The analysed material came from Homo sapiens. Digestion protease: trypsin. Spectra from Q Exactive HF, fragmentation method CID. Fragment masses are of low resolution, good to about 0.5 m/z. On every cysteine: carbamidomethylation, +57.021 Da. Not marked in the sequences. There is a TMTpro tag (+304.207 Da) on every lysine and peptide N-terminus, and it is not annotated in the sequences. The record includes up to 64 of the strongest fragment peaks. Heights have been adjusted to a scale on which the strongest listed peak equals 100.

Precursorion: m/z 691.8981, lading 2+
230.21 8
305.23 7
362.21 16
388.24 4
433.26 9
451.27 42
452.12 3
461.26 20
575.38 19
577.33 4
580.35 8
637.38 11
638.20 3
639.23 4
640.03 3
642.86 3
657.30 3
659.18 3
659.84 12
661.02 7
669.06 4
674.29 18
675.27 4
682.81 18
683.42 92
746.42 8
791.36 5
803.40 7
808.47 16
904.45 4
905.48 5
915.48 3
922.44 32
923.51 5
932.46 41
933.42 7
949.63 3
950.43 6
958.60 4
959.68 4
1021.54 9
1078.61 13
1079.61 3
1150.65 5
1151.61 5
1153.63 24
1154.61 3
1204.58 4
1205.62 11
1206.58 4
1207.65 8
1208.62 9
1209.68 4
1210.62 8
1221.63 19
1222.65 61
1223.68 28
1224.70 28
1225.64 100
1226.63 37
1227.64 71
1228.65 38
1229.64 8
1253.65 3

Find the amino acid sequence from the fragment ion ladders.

Converting the precursor at m/z 691.8981 (2+) to neutral mass gives 1381.782 Da.

y ions read from the C-terminal end; the starting point is water plus a proton (19.018):
y1 451.27: +432.25 = K(+304.21)
y2 580.35: +129.08 = E
y3 637.38: +57.03 = G
y5 808.47: +171.09 = a gap consistent with G + N
y6 922.44: +113.97 = N
y7 1021.54: +99.10 = V
MH+ exceeds the last y ion by 361.25, corresponding to G with the terminal +304.21

Start at 1.007 (a proton) and follow the b series from the N-terminus:
b1 362.21: +361.20 = G with the terminal +304.21
b2 461.26: +99.05 = V
b3 575.38: +114.12 = N
b5 746.42: +171.04 = a gap consistent with G + N
b6 803.40: +56.98 = G
b7 932.46: +129.06 = E
From: last b ion; to: whole peptide (MH+ - H2O); difference: 432.32 = K(+304.21)

From these steps alone: GVN[171.04]GEK.

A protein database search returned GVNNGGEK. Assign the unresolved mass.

- NG: calculated 171.064, observed 171.04
The whole peptide comes to 1381.781 Da, against 1381.782 measured.

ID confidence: almost certain, 98%
Annotation:
- 362.21: b1
- 433.26: a2 or y1-H2O
- 451.27: y1
- 452.12: y1 M+1
- 461.26: b2
- 575.38: b3
- 580.35: y2
- 637.38: y3
- 638.20: y3 M+1
- 682.81: p-H2O^2
- 746.42: b5
- 791.36: y5-NH3
- 803.40: b6
- 808.47: y5
- 905.48: y6-NH3
- 915.48: b7-NH3
- 922.44: y6
- 923.51: y6 M+1
- 932.46: b7
- 933.42: b7 M+1
- 1021.54: y7